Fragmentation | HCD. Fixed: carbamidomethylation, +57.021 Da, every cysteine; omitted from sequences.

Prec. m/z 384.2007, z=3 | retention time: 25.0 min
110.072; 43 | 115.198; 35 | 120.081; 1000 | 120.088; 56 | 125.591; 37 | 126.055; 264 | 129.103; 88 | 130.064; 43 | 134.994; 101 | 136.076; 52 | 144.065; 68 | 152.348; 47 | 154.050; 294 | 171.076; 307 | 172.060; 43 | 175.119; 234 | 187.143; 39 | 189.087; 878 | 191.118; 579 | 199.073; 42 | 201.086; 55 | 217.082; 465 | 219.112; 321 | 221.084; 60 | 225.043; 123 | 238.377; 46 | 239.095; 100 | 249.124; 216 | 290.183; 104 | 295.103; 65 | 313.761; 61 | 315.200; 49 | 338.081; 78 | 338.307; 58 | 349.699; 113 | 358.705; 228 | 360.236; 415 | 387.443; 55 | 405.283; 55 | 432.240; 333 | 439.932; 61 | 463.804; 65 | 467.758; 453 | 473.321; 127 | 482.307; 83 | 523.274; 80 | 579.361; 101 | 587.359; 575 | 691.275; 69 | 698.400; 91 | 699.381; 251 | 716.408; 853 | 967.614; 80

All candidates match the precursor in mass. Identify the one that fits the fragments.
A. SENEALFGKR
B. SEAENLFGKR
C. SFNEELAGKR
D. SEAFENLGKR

Answer: D

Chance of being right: 99%
Identified fragments:
120.081 imm(F)
189.087 a2
716.408 y6
191.118 internal-AF-CO
587.359 y5
217.082 b2
467.758 y8++
360.236 y3
432.240 y7++
219.112 internal-AF
699.381 y6-NH3
175.119 y1
358.705 y6++
473.321 y4
349.699 y6-H2O++
698.400 y6-H2O
523.274 y9-H2O++
201.086 internal-EA
199.073 b2-H2O